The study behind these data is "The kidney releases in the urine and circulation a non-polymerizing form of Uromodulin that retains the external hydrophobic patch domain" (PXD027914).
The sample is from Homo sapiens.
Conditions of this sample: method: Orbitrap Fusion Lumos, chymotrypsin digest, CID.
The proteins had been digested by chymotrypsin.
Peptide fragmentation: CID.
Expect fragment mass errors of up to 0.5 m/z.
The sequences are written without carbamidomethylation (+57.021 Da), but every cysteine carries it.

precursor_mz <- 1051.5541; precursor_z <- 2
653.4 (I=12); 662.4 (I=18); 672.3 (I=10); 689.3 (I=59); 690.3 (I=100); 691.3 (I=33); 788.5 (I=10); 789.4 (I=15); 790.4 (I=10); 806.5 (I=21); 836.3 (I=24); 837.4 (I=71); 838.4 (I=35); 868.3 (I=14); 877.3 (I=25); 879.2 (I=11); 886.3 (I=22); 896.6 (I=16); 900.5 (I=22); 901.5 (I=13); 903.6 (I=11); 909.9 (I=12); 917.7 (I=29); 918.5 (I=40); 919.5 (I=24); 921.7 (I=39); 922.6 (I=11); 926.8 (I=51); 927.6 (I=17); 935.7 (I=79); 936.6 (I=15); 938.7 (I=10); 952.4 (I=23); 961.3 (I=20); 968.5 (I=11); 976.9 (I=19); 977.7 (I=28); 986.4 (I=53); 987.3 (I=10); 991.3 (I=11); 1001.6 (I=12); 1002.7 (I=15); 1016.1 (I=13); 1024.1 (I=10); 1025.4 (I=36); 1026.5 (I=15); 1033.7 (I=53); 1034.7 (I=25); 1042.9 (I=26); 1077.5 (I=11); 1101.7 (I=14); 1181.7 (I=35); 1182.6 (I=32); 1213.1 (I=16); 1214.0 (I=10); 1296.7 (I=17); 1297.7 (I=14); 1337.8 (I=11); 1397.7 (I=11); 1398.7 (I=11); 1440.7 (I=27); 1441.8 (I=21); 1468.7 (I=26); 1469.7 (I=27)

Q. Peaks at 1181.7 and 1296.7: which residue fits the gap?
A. Taking the difference yields 115.0, in agreement with aspartate (D), residue mass 115.0.

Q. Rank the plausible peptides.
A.
1. KAVLQLNEEGVDTAGSTGVTL	confident

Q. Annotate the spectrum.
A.
806.5,y9
921.7,y10
1077.5,y12
653.4,b6
896.6,b8
1025.4,b9
1181.7,b11
1296.7,b12
1397.7,b13
1468.7,b14
935.7,b19²⁺
788.5,y9-H2O
922.6,y10 M+1
1026.5,b9 M+1
1182.6,b11 M+1
1297.7,b12 M+1
1398.7,b13 M+1
1469.7,b14 M+1

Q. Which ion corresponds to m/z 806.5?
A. For m/z 806.5, the assignment is y9: the last 9 residues (TAGSTGVTL), charge 1+.

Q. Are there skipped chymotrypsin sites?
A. Uncut after L4 and L6; total 2.

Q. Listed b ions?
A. b6, b8, b9, b11, b12, b13, b14 and b19.

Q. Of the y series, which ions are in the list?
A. y9, y10 and y12.